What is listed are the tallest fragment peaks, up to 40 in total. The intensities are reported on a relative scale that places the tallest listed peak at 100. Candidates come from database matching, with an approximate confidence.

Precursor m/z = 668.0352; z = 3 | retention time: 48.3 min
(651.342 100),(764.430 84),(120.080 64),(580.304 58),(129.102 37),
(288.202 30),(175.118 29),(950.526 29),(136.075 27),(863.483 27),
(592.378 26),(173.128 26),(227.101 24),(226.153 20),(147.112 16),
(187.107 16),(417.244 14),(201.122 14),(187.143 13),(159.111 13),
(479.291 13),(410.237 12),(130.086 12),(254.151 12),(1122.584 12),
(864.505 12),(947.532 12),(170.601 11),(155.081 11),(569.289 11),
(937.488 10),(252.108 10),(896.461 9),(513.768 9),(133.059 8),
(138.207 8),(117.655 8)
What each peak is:
mz,ion
651.342,y5
764.430,y6
120.080,imm F
580.304,y4
288.202,y2
175.118,y1
950.526,y8
136.075,imm Y
863.483,y7
592.378,b6
227.101,internal PE
226.153,internal PK
187.107,internal SV
417.244,y3
159.111,internal SV-CO
254.151,internal PGV
1122.584,b11-NH3
155.081,internal PG
Putative peptide: LPKPGVPESFSVLAYELR
Confidence: 99%
Backbone bonds with an ion: 9 of 17; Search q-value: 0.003; Stretches of unproven order: L1-V6, P7-F10

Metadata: Digestion was done with trypsin. Spectra from Orbitrap Exploris 480, fragmentation method HCD.